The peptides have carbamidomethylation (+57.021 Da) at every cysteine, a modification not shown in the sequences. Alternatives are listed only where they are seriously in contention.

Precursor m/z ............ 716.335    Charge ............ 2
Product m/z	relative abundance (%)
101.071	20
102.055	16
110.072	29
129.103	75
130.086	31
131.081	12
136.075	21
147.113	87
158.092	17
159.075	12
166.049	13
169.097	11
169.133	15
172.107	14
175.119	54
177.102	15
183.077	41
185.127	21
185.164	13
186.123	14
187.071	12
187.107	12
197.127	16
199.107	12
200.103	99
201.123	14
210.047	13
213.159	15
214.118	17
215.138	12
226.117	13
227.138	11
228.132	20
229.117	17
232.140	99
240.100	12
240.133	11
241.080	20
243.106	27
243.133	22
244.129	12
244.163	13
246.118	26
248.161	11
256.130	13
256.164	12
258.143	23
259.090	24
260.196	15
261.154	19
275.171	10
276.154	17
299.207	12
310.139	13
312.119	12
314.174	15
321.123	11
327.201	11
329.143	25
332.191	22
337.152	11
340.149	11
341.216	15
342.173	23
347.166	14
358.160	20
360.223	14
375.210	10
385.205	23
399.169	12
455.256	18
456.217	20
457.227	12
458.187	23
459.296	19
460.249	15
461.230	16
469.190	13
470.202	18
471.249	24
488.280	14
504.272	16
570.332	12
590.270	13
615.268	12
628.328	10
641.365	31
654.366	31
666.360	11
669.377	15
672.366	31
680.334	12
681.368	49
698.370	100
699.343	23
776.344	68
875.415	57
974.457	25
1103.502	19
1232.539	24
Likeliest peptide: AQEEVVGEEEANK
Match confidence: firm
Modified residues: none; Molecular formula: C58H94N16O26; Cleavages seen: 10 of 12; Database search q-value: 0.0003; Protein: LIM zinc-binding domain-containing protein (tag-273, A0A061AD47); Taxon: Caenorhabditis elegans; Order not fixed by the main ion series: A1-Q2, G7-E8
Matched peaks: [(147.113, "y1"), (261.154, "y2"), (332.191, "y3"), (461.230, "y4"), (590.270, "y5"), (776.344, "y7"), (875.415, "y8"), (974.457, "y9"), (1103.502, "y10"), (1232.539, "y11"), (200.103, "b2"), (329.143, "b3"), (458.187, "b4"), (129.103, "y1-H2O"), (130.086, "y1-NH3"), (244.129, "y2-NH3"), (183.077, "b2-NH3"), (312.119, "b3-NH3"), (172.107, "a2"), (256.164, "int VVG"), (340.149, "int EEV-H2O"), (358.160, "int EEV"), (385.205, "int EVVG"), (457.227, "int EEVV"), (101.071, "Imm-Q"), (102.055, "Imm-E")]

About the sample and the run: The study's record names Caenorhabditis elegans and Homo sapiens. Protease for the digest: trypsin. The peptide ions were fragmented by HCD; the mass spectrometer was Q Exactive HF.